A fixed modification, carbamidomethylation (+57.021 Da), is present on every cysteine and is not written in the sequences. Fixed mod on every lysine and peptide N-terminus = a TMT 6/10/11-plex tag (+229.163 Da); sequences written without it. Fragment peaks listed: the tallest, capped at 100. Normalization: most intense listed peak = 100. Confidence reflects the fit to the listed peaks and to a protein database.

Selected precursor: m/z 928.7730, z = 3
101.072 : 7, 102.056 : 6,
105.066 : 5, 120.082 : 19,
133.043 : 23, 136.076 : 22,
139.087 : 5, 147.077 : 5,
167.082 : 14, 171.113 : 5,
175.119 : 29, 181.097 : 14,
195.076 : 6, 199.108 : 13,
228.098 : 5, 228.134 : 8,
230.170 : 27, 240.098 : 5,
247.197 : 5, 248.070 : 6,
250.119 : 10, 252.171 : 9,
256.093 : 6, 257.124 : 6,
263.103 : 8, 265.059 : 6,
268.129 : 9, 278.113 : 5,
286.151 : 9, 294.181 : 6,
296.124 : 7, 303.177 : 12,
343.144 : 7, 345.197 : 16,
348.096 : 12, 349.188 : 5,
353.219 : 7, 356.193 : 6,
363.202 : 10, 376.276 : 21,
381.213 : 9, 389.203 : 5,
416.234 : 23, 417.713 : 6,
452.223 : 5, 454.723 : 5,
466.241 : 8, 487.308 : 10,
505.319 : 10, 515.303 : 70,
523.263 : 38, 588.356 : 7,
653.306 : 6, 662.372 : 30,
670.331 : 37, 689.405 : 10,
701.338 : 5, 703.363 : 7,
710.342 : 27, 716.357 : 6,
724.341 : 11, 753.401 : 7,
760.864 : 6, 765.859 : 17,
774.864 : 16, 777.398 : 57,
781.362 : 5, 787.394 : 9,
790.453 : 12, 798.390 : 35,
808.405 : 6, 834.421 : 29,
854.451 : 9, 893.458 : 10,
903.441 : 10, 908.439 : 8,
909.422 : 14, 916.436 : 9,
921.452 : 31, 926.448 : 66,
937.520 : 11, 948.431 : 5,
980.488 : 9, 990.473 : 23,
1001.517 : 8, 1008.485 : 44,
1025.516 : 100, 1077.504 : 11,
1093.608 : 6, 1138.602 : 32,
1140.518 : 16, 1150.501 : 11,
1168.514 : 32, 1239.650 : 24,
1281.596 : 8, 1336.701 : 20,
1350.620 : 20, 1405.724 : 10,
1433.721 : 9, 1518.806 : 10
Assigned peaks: [(175.119, "y1"), (303.177, "y2"), (466.241, "y3"), (523.263, "y4"), (670.331, "y5"), (798.390, "y6"), (926.448, "y7"), (1025.516, "y8"), (1138.602, "y9"), (1239.650, "y10"), (1336.701, "y11"), (345.197, "b1"), (416.234, "b2"), (515.303, "b3"), (662.372, "b4"), (777.398, "b5"), (834.421, "b6"), (921.452, "b7"), (1008.485, "b8"), (1168.514, "b9"), (1281.596, "b10"), (286.151, "y2-17"), (653.306, "y5-17"), (781.362, "y6-17"), (909.422, "y7-17"), (1405.724, "y12-98"), (703.363, "y12-98^2+"), (1518.806, "y13-98"), (903.441, "b7-18"), (990.473, "b8-18"), (1150.501, "b9-18"), (1350.620, "b11-98"), (487.308, "a3"), (893.458, "a7"), (980.488, "a8"), (1140.518, "a9"), (171.113, "int AV"), (181.097, "int PT-18"), (199.108, "int PT"), (228.134, "int VQ"), (248.070, "int SC"), (257.124, "int QQ"), (263.103, "int FD"), (265.059, "int S[Phospho]P"), (356.193, "int VQQ"), (101.072, "imm. Q"), (120.082, "imm. F"), (133.043, "imm. C(cam)"), (136.076, "imm. Y"), (230.170, "cleaved tag")]
Assignment: DAVFDGSSCIS[Phospho]PTIVQQFGYQR, 99%
Molecular formula: C116[13C]4H184N30[15N]O41PS
Calculated monoisotopic mass: 2783.2829 Da
Bond coverage: 21 of 21
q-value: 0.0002
Protein: RAF proto-oncogene serine/threonine-protein kinase (Raf1, P11345)
Location: 19-40
Order not shown by the fragments: none

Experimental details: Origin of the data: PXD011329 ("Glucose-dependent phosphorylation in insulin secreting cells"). The sample was sourced from Rattus norvegicus. Proteolytic enzyme: trypsin. The instrument used was LTQ Orbitrap Elite.